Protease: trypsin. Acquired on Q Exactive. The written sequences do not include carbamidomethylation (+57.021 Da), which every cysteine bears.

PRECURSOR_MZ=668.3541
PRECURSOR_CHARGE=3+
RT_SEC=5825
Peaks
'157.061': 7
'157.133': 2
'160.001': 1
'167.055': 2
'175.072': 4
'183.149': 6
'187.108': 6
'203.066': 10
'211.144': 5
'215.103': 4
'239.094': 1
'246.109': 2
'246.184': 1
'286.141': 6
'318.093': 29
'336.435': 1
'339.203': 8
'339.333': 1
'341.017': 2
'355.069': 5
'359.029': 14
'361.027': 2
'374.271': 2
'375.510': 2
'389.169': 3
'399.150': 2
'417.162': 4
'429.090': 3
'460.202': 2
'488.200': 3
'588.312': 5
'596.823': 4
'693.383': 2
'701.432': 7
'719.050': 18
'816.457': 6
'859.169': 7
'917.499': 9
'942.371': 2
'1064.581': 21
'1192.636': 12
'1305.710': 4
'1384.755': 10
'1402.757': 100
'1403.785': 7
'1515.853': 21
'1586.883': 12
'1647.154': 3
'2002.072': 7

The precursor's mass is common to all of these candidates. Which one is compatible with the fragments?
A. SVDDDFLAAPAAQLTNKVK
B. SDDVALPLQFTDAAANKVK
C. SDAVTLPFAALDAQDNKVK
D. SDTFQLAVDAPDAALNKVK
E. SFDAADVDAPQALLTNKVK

It's B: SDDVALPLQFTDAAANKVK. Count the b and y ions that match: 5 for A, 16 for B, 3 for C, 3 for D and 2 for E.

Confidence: very strong
Ions assigned: 1402.76 [y13+]; 318.09 [b3+]; 1064.58 [y10+]; 1515.85 [y14+]; 1192.64 [y11+]; 1586.88 [y15+]; 203.07 [b2+]; 1384.76 [y13-H2O+]; 917.50 [y9+]; 339.20 [int PLQ]; 701.43 [y7+]; 286.14 [int DVA]; 816.46 [y8+]; 187.11 [int DV-CO]; 183.15 [int LP-CO]; 211.14 [int LP]; 588.31 [y11-NH3++]; 596.82 [y11++]; 1305.71 [y12+]; 417.16 [b4+]; 215.10 [int DV]; 175.07 [a2+]; 389.17 [a4+]; 488.20 [b5+]; 460.20 [a5+]; 374.27 [y3+]; 399.15 [b4-H2O+]; 693.38 [y13-NH3++]; 246.18 [y2+]